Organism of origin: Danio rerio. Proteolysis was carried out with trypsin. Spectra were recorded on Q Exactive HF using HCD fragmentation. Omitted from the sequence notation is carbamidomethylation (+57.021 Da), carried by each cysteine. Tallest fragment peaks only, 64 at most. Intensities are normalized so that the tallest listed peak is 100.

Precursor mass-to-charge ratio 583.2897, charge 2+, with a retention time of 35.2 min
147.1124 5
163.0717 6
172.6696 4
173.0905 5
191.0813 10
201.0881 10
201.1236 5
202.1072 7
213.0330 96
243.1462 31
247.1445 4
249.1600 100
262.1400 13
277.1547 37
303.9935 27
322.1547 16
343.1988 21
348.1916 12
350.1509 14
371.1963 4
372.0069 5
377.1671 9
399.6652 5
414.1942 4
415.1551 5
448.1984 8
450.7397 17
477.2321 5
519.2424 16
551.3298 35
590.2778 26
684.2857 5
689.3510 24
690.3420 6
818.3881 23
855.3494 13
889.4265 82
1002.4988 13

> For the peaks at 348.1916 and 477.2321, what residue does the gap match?
The two peaks differ by 129.0405; this matches glutamate (E), residue mass 129.0426.

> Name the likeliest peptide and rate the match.
- YLAEVAAADDK [99%]

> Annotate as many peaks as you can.
mz,ion
147.1124,y1
173.0905,AE-CO internal
201.0881,AE internal
249.1600,a2
262.1400,y2
277.1547,b2
348.1916,b3
377.1671,y3
477.2321,b4
519.2424,y5
590.2778,y6
689.3510,y7
818.3881,y8
889.4265,y9